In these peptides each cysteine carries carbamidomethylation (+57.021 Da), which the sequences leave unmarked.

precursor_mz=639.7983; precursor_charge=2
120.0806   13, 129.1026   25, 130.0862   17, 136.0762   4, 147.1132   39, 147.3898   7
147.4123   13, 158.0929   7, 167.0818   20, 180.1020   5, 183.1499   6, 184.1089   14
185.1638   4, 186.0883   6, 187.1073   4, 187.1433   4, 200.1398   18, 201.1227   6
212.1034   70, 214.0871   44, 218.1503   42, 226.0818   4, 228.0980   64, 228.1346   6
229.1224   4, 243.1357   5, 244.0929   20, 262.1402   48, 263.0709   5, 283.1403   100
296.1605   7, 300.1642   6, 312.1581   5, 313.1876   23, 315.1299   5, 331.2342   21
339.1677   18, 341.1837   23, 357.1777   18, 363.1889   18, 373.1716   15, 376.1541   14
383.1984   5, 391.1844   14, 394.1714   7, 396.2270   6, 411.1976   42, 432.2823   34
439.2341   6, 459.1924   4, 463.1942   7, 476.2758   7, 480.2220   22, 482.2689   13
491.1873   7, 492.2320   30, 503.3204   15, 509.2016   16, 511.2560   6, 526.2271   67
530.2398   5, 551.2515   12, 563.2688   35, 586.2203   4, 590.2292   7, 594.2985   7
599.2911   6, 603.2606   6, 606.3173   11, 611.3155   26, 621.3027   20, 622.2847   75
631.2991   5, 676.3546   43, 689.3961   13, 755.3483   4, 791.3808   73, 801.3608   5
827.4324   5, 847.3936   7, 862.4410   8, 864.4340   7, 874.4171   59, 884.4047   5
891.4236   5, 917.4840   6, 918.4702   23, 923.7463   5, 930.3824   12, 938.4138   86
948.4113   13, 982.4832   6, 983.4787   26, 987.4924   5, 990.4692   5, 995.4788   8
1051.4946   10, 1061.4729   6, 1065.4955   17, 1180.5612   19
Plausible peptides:
  [Acetyl]-ANIM[Oxidation]DLATEDK (prob. 99%)
Modified residues: acetylation on the N-terminus and oxidation on M4
Formula: C52H87N13O22S
Calculated mass: 1277.5809 Da
Precursor error: +0.9 ppm
Matched intensity: 34%
Bond coverage: 9 of 10
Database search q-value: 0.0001
From protein: Uncharacterized protein LOC113496986 isoform X1 (LOC113496986, A0A7E5VV43)
Annotation: 129.1026: y1-H2O, 130.0862: y1-NH3, 147.1132: y1, 228.0980: b2, 262.1402: y2, 313.1876: a3, 341.1837: b3, 373.1716: y3-H2O, 376.1541: internal IM[Oxidation]D, 391.1844: y3, 492.2320: y4, 563.2688: y5, 586.2203: b5-NH3, 676.3546: y6, 791.3808: y7, 874.4171: y8-CH4SO, 938.4138: y8, 1051.4946: y9

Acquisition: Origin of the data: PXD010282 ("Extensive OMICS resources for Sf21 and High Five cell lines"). The study's record names Spodoptera frugiperda and Trichoplusia ni. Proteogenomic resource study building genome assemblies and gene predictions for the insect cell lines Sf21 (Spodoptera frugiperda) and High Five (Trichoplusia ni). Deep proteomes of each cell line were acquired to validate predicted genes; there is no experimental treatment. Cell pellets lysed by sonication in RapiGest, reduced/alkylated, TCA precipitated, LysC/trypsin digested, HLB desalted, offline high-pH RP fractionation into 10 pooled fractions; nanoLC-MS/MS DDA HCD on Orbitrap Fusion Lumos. The sample: strain: High Five; material: cells; extract: tryptic peptides, high pH reversed-phase prefractionated; method: MaxQuant Andromeda peak list, HCD FTMS. The proteins had been digested by trypsin. The software merged each recognised isotope cluster into one peak at charge 1.